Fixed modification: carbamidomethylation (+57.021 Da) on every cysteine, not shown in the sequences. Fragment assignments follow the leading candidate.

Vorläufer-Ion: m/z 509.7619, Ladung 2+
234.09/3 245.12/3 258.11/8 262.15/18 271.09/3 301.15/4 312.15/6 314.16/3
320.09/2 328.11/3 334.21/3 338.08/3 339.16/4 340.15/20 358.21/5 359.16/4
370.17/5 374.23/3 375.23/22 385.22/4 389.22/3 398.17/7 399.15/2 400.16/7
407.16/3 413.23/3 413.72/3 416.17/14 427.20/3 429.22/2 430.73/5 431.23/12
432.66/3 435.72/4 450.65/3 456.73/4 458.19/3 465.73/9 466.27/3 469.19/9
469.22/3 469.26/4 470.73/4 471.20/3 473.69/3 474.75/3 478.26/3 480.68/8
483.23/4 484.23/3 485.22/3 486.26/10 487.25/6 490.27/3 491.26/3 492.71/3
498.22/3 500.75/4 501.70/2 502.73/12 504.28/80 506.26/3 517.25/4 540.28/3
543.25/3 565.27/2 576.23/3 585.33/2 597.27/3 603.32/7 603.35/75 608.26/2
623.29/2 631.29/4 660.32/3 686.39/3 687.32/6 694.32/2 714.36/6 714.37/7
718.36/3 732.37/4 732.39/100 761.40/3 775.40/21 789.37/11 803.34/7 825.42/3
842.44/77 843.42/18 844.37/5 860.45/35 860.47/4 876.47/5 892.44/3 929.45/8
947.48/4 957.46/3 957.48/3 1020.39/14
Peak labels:
245.12 → y2-NH3
258.11 → QE internal
262.15 → y2
358.21 → y3-NH3
375.23 → y3
398.17 → b4-H2O
399.15 → b4-NH3
416.17 → b4
430.73 → y7 2+
465.73 → y8-NH3 2+
486.26 → y4-H2O
487.25 → y4-NH3
498.22 → b5-NH3
500.75 → p-H2O 2+
504.28 → y4
603.35 → y5
732.39 → y6
842.44 → y7-H2O
843.42 → y7-NH3
860.45 → y7
947.48 → y8
Interpretation: ASQEVELSR (prob. 0.99)
Formula: C41H71N13O17; Precursor mass error: +0.2 ppm; Matched intensity: 58%; Cleavages seen: 7 of 8; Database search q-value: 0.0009; Source protein: TonB accessory protein exbB (exbB, A0A0H3CAE9); Location: 159-167; Organism: Caulobacter vibrioides; Peptide ends: one end was not made by the enzyme

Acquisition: This sample is of Caulobacter vibrioides NA1000 origin. Sample details: strain: NA1000; medium: PYE. Digestion protease: trypsin. Data were collected on timsTOF Pro.